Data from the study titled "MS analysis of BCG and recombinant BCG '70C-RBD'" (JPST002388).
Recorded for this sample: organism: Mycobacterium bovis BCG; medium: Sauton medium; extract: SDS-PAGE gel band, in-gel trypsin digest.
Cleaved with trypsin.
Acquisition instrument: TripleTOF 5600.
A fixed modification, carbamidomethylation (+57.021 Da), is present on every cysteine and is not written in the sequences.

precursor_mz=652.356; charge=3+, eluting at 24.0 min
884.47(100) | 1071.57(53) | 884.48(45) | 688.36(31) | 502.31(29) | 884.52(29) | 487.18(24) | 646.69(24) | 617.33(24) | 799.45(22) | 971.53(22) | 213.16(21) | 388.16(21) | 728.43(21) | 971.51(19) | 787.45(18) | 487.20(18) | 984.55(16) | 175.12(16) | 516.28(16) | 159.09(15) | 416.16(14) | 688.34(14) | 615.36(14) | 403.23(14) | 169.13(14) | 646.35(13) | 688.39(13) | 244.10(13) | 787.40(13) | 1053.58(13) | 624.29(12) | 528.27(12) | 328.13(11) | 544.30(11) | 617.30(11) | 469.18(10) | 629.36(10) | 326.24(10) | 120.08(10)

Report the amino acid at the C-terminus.
Arginine, R.

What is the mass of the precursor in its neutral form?
M = (m/z − 1.00728) × 3 = 1954.046 Da.

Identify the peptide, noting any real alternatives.
VLLM(+15.99)AALAANSPVADVIDR (confident, 99%)

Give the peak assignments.
175.12 = y1; 403.23 = y3; 502.31 = y4; 617.33 = y5; 688.36 = y6; 787.45 = y7; 884.48 = y8; 971.51 = y9; 213.16 = b2; 326.24 = b3; 544.30 = b5; 615.36 = b6; 728.43 = b7; 799.45 = b8; 984.55 = b10; 1071.57 = b11; 1053.58 = b11-H2O; 646.35 = precursor-H2O+++; 646.69 = precursor-NH3+++

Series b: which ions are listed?
b2, b3, b5, b6, b7, b8, b10 and b11.

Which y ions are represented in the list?
y1, y3, y4, y5, y6, y7, y8 and y9.

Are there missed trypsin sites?
No site was missed.

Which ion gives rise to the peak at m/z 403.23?
m/z 403.23 is due to y3, that is, the last 3 residues (IDR), charge 1+.